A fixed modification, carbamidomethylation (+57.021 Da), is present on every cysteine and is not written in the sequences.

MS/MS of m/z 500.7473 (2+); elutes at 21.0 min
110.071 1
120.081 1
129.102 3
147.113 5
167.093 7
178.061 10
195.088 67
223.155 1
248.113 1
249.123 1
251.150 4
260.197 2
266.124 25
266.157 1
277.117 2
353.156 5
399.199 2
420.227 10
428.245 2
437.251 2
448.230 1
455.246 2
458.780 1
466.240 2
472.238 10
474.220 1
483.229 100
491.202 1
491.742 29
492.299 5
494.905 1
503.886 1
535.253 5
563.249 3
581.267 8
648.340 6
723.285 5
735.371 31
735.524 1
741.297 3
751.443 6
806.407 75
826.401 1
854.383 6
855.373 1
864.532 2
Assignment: GHASLDCLK, confident, 99%
Modified residues: only the fixed ones; Mass error: -0.7 ppm; Share of listed intensity explained: 66%; Bonds covered: 8 of 8; Observed mass: 999.480 Da; Order not fixed by the main ion series: none
Peak assignments:
110.071 1 Imm-H
120.081 1 none
129.102 3 y1-18
147.113 5 y1
167.093 7 a2
178.061 10 none
195.088 67 b2
223.155 1 none
248.113 1 b3-18
249.123 1 none
251.150 4 none
260.197 2 y2
266.124 25 b3
266.157 1 none
277.117 2 none
353.156 5 b4
399.199 2 none
420.227 10 y3
428.245 2 none
437.251 2 none
448.230 1 b5-18
455.246 2 none
458.780 1 none
466.240 2 b5
472.238 10 y8^2+
474.220 1 none
483.229 100 none
491.202 1 none
491.742 29 parent-18^2+
492.299 5 none
494.905 1 none
503.886 1 none
535.253 5 y4
563.249 3 none
581.267 8 b6
648.340 6 y5
723.285 5 b7-18
735.371 31 y6
735.524 1 none
741.297 3 b7
751.443 6 none
806.407 75 y7
826.401 1 none
854.383 6 b8
855.373 1 none
864.532 2 none

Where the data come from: Experimental condition: run type: standard. Fragmentation by HCD. Source: synthetic peptides.